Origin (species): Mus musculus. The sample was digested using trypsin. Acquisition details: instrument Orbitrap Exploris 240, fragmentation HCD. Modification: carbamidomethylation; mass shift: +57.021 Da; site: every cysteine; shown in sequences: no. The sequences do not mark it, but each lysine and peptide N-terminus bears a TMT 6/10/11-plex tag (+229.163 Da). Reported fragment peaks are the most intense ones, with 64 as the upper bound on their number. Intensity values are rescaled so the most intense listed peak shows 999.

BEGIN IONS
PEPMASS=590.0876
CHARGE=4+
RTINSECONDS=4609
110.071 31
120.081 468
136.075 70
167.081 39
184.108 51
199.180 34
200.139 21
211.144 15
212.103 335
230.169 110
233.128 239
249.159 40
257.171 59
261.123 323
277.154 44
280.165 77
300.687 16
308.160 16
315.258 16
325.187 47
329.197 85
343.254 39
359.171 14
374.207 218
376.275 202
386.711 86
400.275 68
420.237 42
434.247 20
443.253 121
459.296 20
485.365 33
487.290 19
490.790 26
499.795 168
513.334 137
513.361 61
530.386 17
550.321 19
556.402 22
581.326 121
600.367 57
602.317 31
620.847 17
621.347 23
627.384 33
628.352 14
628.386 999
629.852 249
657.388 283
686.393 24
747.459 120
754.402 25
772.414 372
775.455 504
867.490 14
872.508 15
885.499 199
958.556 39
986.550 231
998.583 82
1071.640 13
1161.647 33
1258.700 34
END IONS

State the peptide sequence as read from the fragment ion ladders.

Given a precursor m/z of 590.0876 and a charge of 4+, the neutral mass equals 2356.321 Da.

y ladder (C-terminus first), start = water + proton (19.018):
y1 376.275: +357.257 = K(+229.16)
y2 513.334: +137.059 = H
y3 600.367: +87.033 = S
y4 657.388: +57.021 = G
y5 772.414: +115.026 = D
y6 885.499: +113.085 = L/I
y7 998.583: +113.084 = L/I
y8 1161.647: +163.064 = Y
y9 1258.700: +97.053 = P
Going from the last y ion to the whole peptide (MH+): 1098.63 = a gap, left open

In the b series, reading runs from the N-terminus and begins at a proton (1.007):
b1 343.254: +342.247 = L/I with the terminal +229.16
b2 400.275: +57.021 = G
b3 513.361: +113.086 = L/I
b4 628.386: +115.025 = D
b5 775.455: +147.069 = F
b6 872.508: +97.053 = P
b7 986.550: +114.042 = N

From b 986.550, y 1258.700 and the neutral mass: 113.09 = L/I

It matches LGLDFPNLPYLIDGSHK, which is 2356.320 Da by calculation. Caveat: nothing in these steps tells L from I.

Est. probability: 0.99
Interpreted peaks:
376.275: y1
513.334: y2
257.171: y2++
600.367: y3
300.687: y3++
657.388: y4
329.197: y4++
772.414: y5
386.711: y5++
885.499: y6
443.253: y6++
998.583: y7
499.795: y7++
1161.647: y8
581.326: y8++
1258.700: y9
629.852: y9++
420.237: y9+++
686.393: y10++
343.254: b1
400.275: b2
513.361: b3
628.386: b4
775.455: b5
872.508: b6
986.550: b7
754.402: y5-H2O
867.490: y6-H2O
434.247: y6-H2O++
490.790: y7-H2O++
620.847: y9-H2O++
315.258: a1
485.365: a3
747.459: a5
958.556: a7
184.108: int PN-CO
211.144: int LP
212.103: int PN
233.128: int PY-CO
249.159: int YL-CO
261.123: int PY
277.154: int YL
325.187: int PNL
359.171: int FPN
374.207: int LPY
487.290: int LPYL
602.317: int PYLID
110.071: imm. H
120.081: imm. F
136.075: imm. Y
230.169: intact tag
621.347: y9-H2O++ M+1